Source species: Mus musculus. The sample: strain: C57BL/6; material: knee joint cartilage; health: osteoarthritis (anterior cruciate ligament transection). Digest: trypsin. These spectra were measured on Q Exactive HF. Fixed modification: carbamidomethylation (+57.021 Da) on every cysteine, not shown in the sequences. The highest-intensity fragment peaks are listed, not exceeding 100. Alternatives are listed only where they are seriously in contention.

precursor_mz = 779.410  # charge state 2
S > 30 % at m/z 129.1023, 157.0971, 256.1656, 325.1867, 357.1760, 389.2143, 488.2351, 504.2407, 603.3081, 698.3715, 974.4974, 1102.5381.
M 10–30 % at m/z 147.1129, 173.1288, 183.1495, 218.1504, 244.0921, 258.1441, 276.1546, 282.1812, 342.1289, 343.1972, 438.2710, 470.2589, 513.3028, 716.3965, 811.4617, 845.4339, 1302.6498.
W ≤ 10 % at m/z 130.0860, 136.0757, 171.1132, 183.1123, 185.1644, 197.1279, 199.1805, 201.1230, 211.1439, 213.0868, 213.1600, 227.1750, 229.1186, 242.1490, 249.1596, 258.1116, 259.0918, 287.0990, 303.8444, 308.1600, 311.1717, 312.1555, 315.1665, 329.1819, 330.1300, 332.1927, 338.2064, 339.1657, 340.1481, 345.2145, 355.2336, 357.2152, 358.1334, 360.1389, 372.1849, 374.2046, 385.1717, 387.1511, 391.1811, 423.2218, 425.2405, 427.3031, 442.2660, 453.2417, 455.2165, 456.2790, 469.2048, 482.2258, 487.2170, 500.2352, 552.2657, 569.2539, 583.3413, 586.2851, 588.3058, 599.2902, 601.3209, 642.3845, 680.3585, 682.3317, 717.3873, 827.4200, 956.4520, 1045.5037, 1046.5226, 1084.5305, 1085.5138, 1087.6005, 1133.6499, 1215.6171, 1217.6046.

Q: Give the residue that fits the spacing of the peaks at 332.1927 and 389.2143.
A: The observed gap, 57.0216, agrees with the residue mass of glycine (G), 57.0215.

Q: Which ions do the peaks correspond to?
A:
147.1129 y1
218.1504 y2
332.1927 y3
389.2143 y4
504.2407 y5
603.3081 y6
716.3965 y7
845.4339 y8
423.2218 y8²⁺
1102.5381 y11
1215.6171 y12
1302.6498 y13
157.0971 b1
256.1656 b2
343.1972 b3
456.2790 b4
513.3028 b5
130.0860 y1-NH3
201.1230 y2-NH3
315.1665 y3-NH3
372.1849 y4-NH3
487.2170 y5-NH3
586.2851 y6-NH3
827.4200 y8-H2O
1084.5305 y11-H2O
1085.5138 y11-NH3
325.1867 b3-H2O
438.2710 b4-H2O
129.1023 a1
171.1132 int(IG)
185.1644 int(IV-CO)
213.1600 int(IV)
242.1490 int(IGA)
258.1441 int(SIG)
259.0918 int(EE)
287.0990 int(DGN)
329.1819 int(SIGA)
330.1300 int(AEE)
357.2152 int(VSIG)
358.1334 int(DGNA)
387.1511 int(GAEE)

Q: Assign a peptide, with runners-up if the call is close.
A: [+43.0058]-LVSIGAEEIVDGNAK - high

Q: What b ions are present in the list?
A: b1, b2, b3, b4 and b5.

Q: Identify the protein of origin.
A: Alpha-actinin-4 (Actn4, P57780), residues 127 to 141.

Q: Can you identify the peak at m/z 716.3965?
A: At m/z 716.3965: y7, corresponding to the last 7 residues (IVDGNAK), charge 1+.